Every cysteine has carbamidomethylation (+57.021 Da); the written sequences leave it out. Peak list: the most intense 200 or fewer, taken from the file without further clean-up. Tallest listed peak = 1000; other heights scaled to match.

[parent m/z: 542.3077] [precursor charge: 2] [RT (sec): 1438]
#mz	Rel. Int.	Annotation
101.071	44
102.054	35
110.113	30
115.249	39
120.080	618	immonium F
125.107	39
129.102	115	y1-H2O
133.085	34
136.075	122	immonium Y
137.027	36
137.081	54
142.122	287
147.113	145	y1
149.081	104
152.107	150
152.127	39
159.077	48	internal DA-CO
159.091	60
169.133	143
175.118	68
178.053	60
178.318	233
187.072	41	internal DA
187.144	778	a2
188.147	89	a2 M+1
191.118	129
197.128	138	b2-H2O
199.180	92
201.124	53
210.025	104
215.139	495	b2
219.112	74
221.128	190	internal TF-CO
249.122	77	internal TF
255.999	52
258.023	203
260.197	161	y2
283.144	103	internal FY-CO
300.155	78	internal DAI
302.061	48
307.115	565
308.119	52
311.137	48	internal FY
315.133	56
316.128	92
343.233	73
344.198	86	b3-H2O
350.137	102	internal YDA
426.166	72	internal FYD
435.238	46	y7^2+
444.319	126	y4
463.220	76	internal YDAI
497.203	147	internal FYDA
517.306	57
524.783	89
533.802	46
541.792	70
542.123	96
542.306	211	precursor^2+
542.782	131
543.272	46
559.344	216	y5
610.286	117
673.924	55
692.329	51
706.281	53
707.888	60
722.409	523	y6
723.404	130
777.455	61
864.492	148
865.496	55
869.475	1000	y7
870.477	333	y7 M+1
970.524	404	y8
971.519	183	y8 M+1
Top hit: LTFYDAILK
Chance of being right: 99%
Calculated mass: 1082.6012 Da | Error: -0.3 ppm | Intensity explained: 61% | Bonds covered: 7 of 8 | Observed mass: 1082.601 Da | Order not shown by the fragments: A6-I7

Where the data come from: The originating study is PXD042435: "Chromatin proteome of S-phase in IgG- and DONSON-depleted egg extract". The sample comes from Xenopus laevis. Sample conditions: material: egg extract replicating chromatin; fraction: band 02. Digestion was done with trypsin. Data were collected on Orbitrap Fusion Lumos.